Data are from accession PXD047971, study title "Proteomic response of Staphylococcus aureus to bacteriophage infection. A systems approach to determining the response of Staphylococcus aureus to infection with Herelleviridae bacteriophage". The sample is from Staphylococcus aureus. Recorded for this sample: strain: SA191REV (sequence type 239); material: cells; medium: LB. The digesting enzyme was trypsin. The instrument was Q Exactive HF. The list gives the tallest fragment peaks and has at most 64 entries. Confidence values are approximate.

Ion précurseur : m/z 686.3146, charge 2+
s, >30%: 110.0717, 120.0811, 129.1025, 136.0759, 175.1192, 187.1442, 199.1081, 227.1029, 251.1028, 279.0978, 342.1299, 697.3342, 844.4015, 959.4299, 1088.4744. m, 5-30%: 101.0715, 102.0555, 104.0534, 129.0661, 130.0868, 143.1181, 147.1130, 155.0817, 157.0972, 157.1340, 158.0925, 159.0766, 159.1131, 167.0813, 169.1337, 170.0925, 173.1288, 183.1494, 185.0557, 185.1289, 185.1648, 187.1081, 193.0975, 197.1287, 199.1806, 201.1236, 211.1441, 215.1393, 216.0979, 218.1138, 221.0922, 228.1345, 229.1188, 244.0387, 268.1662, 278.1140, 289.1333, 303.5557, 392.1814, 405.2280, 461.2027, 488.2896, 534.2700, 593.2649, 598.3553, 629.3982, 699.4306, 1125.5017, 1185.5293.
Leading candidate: VSPEDFYEVMR
Match confidence: 99%
Modified residues: none; Elemental formula: C61H90N14O20S; Error: -2.2 ppm; Matched intensity: 41%; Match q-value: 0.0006; From protein: Poly(ribitol-phosphate) beta-N-acetylglucosaminyltransferase TarS (tarS, A0A0H3JPC6); Protein positions: 217-227; Order taken from the database: V1-S2, V9-M10
Explained peaks: imm. E (102.0555) | imm. M (104.0534) | imm. F (120.0811) | imm. Y (136.0759) | y1-NH3 (158.0925) | a2 (159.1131) | y1 (175.1192) | b2 (187.1081) | y2-NH3 (289.1333) | internal PED (342.1299) | internal YEV (392.1814) | y3 (405.2280) | y4 (534.2700) | y9 2+ (593.2649) | y5 (697.3342) | y6 (844.4015) | y7 (959.4299) | y8 (1088.4744) | y9 (1185.5293)